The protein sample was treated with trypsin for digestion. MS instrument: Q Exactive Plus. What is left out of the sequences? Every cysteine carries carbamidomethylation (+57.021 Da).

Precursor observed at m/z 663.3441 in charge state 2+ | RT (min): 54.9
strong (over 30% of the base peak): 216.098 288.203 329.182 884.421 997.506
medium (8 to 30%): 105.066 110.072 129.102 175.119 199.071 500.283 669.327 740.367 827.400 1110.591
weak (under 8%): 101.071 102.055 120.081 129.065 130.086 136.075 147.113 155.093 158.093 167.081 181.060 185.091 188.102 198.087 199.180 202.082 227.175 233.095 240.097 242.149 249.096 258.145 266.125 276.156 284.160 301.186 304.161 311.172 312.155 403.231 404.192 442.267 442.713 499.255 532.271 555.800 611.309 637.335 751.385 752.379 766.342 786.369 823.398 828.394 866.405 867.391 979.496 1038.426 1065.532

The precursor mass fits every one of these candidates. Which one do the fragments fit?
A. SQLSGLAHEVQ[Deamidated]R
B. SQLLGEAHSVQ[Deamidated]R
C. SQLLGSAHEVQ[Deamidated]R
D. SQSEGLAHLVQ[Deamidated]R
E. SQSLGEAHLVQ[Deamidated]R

C; SQLLGSAHEVQ[Deamidated]R.

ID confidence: secure, 99%
Peak identities:
101.071 → immonium Q
102.055 → immonium E
110.072 → immonium H
158.093 → y1-NH3
175.119 → y1
188.102 → a2
198.087 → b2-H2O
199.071 → b2-NH3
199.180 → int(LL-CO)
216.098 → b2
227.175 → int(LL)
242.149 → int(QL)
258.145 → int(LGS)
301.186 → a3
304.161 → y2
311.172 → b3-H2O
312.155 → b3-NH3
329.182 → b3
403.231 → y3
442.267 → b4
442.713 → y8 2+
499.255 → y9 2+
532.271 → y4
555.800 → y10 2+
611.309 → y11-NH3 2+
669.327 → y5
740.367 → y6
827.400 → y7
866.405 → y8-H2O
867.391 → y8-NH3
884.421 → y8
979.496 → y9-H2O
997.506 → y9
1110.591 → y10